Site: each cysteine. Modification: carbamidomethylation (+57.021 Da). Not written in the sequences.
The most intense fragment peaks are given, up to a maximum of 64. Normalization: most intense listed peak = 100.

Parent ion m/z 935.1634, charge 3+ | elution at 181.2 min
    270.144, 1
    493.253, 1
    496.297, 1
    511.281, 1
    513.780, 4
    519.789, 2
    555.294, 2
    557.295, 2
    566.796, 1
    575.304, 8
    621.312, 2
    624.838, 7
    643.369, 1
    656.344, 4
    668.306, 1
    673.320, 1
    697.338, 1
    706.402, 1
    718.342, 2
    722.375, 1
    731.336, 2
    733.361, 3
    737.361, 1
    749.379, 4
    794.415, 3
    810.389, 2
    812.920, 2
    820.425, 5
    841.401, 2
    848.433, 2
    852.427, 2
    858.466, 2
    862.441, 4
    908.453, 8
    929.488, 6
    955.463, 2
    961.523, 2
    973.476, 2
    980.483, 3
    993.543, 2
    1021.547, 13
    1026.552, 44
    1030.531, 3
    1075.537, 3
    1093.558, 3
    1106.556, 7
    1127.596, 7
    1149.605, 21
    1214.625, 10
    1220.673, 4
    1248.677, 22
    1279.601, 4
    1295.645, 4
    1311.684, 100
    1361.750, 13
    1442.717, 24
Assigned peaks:
496.297	y4
643.369	y5 +F
858.466	y7 +NT
929.488	y8 +A
1026.552	y9 +P
513.780	y9(2+)
1127.596	y10 +T
1214.625	y11 +S
1311.684	y12 +P
656.344	y12(2+)
1442.717	y13 +M
794.415	b7
908.453	b8 +N
1021.547	b9 +L
511.281	b9(2+)
1149.605	b10 +Q
575.304	b10(2+)
1248.677	b11 +V
624.838	b11(2+)
1361.750	b12 +I
1030.531	b19(2+)
555.294	y10-H2O(2+)
270.144	b3-H2O
566.796	b10-NH3(2+)
993.543	a9
1220.673	a11
493.253	internal-QHNL
Possible identities: {"SSIIQQHNLQVIMPSTPANTFHALR": 0.99}
Formula: C123H199N37O36S
Calculated mass: 2802.4599 Da
Taxon: Toxoplasma gondii

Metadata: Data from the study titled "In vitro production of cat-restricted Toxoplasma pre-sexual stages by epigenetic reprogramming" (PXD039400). The study's record names Homo sapiens and Toxoplasma gondii RH. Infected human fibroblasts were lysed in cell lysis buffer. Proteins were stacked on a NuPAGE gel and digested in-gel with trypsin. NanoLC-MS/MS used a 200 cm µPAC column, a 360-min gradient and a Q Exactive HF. Conditions of this sample: strain: RH AP2XII-1 mAID / AP2XI-2 mAID; material: infected human foreskin fibroblast cells; genotype: AP2XII-1 and AP2XI-2 conditional double knockdown (auxin-inducible degron); treatment: indole-3-acetic acid (AP2 depletion); time: 48 h; medium: DMEM with 10% fetal bovine serum. Protease for the digest: trypsin. Which instrument? Q Exactive HF.